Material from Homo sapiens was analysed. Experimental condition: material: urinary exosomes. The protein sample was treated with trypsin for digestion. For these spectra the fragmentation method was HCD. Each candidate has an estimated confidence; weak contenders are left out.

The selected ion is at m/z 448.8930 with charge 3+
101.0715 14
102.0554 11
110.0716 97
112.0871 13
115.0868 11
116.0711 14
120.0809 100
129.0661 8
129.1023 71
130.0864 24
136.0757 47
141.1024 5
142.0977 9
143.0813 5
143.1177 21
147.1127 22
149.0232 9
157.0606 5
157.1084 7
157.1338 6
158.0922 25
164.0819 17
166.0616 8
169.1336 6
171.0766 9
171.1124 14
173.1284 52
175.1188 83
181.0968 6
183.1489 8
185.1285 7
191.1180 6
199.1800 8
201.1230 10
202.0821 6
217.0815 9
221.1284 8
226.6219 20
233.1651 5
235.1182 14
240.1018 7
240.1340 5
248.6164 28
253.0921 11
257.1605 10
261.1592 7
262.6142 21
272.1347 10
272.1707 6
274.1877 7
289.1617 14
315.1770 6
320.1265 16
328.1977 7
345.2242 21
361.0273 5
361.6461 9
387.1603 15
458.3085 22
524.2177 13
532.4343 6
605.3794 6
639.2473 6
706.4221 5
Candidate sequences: {"N[+0.9840]RDHDTFLAVR": "almost certain"}
Monoisotopic mass: 1343.6582 Da; Precursor mass error: -0.8 ppm; Matched intensity: 53%; Bonds covered: 9 of 10; Species: Homo sapiens
Labelled peaks:
H immonium 110.0716
R-NH3 immonium 112.0871
F immonium 120.0809
AV-CO internal 143.1177
y1-H2O 157.1084
LA-CO internal 157.1338
y1-NH3 158.0922
AV internal 171.1124
y1 175.1188
LA internal 185.1285
DT internal 217.0815
FL-CO internal 233.1651
DH internal 253.0921
y2-NH3 257.1605
FL internal 261.1592
b4++ 262.6142
b2 272.1347
y2 274.1877
b5++ 320.1265
y3-NH3 328.1977
y3 345.2242
b6-H2O++ 361.6461
b3 387.1603
y4 458.3085
b4 524.2177
y5 605.3794
b5 639.2473
y6 706.4221